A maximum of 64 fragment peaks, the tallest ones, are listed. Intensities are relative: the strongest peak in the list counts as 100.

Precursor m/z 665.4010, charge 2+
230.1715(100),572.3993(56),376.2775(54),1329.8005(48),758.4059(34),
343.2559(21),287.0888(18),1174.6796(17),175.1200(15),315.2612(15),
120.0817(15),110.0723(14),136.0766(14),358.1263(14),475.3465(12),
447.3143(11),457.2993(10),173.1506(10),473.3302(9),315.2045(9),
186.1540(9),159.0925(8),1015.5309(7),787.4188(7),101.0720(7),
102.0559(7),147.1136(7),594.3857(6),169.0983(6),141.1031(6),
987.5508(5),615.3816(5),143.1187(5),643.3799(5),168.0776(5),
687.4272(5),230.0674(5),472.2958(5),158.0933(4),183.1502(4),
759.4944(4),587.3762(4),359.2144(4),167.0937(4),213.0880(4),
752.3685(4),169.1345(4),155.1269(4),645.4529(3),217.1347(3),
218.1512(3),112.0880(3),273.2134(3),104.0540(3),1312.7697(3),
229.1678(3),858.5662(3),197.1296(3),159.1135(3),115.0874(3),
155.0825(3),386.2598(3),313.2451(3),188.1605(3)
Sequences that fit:
1. (tmt)-INWDPVK(tmt) [0.99]
Modifications: a TMT 6/10/11-plex tag on the N-terminus and a TMT 6/10/11-plex tag on K7; Calculated mass: 1328.7858 Da; Share of listed intensity explained: 55%; Backbone bonds with an ion: 6 of 6; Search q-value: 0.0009; Measured neutral mass: 1328.787 Da; Order not fixed by the main ion series: none
Ions assigned:
- Imm-W, 159.0925
- intact tag, 230.1715
- a1, 315.2612
- b1, 343.2559
- y1, 376.2775
- b2, 457.2993
- y2, 475.3465
- y3, 572.3993
- a3, 615.3816
- b3, 643.3799
- y4, 687.4272
- b4, 758.4059
- y6, 987.5508
- p, 1329.8005

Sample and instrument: Sample from Cupriavidus necator H16. Recorded for this sample: strain: H16; material: cells. Digest: trypsin. Run on Q Exactive. Fragments with a clear isotope pattern were recalculated as singly charged ions.